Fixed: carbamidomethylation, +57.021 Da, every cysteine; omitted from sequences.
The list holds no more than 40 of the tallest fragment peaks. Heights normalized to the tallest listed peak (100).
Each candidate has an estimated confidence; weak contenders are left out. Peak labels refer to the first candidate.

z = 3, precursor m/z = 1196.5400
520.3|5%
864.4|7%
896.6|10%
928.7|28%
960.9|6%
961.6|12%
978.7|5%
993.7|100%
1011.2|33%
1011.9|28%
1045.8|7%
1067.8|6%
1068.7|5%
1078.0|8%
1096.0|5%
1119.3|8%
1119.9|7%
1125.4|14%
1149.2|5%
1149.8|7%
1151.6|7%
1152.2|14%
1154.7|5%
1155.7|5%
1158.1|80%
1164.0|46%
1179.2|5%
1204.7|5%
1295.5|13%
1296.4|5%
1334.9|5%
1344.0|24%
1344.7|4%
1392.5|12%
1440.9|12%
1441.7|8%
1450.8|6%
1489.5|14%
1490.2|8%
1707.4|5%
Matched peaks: -
Leading candidate: unidentified

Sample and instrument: Taxon: Arabidopsis thaliana. The sample: strain: Columbia-0; genotype: wild type; time: 10 d growth, 5 min treatment; medium: modified Murashige and Skoog liquid medium with 1% sucrose; extract: soluble fraction, phosphopeptides enriched by TiO2; fraction: SCX fraction 6. Instrument used: LTQ Orbitrap. Fragment tolerance: 0.5 m/z.